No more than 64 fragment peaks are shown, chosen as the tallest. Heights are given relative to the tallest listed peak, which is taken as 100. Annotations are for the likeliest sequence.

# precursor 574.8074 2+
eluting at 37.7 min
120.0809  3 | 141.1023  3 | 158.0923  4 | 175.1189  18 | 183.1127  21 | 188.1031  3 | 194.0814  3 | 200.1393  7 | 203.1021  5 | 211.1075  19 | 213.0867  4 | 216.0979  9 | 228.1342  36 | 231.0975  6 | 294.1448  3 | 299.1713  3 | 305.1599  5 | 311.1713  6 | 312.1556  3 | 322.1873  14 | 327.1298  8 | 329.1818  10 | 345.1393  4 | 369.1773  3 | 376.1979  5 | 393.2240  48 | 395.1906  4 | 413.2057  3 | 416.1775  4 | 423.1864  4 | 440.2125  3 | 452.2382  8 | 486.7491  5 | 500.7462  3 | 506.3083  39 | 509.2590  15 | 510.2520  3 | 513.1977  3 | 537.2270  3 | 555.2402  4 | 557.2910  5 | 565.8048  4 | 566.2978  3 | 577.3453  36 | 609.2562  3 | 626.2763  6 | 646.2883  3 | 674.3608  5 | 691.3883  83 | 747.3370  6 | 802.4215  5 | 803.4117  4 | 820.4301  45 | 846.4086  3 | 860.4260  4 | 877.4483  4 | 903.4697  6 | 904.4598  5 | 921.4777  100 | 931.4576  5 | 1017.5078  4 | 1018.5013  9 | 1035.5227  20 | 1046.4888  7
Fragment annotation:
| m/z | ion |
|---|---|
| 175.1189 | y1 |
| 322.1873 | y2 |
| 393.2240 | y3 |
| 506.3083 | y4 |
| 577.3453 | y5 |
| 691.3883 | y6 |
| 820.4301 | y7 |
| 921.4777 | y8 |
| 1035.5227 | y9 |
| 228.1342 | b2 |
| 329.1818 | b3 |
| 158.0923 | y1-NH3 |
| 305.1599 | y2-NH3 |
| 376.1979 | y3-NH3 |
| 674.3608 | y6-NH3 |
| 803.4117 | y7-NH3 |
| 903.4697 | y8-H2O |
| 904.4598 | y8-NH3 |
| 452.2382 | y8-H2O 2+ |
| 1017.5078 | y9-H2O |
| 1018.5013 | y9-NH3 |
| 509.2590 | y9-H2O 2+ |
| 211.1075 | b2-NH3 |
| 311.1713 | b3-H2O |
| 312.1556 | b3-NH3 |
| 440.2125 | b4-H2O |
| 555.2402 | b5-NH3 |
| 626.2763 | b6-NH3 |
| 200.1393 | a2 |
| 565.8048 | parent-H2O 2+ |
| 566.2978 | parent-NH3 2+ |
| 188.1031 | internal NT-CO |
| 203.1021 | internal TQ(+0.98)-CO |
| 213.0867 | internal TQ(+0.98)-H2O |
| 216.0979 | internal NT |
| 231.0975 | internal TQ(+0.98) |
| 299.1713 | internal NAI |
| 327.1298 | internal NTQ(+0.98)-H2O |
| 345.1393 | internal NTQ(+0.98) |
| 416.1775 | internal TQ(+0.98)NA |
| 120.0809 | imm. F |
Likeliest peptide: LNTQ(+0.98)NAIAFR
Confidence: near certain, 99%
Error: +1.5 ppm
Share of listed intensity explained: 86%
Measured neutral mass: 1147.600 Da

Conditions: The specimen is from Homo sapiens. The digesting enzyme was trypsin. Acquired with HCD fragmentation.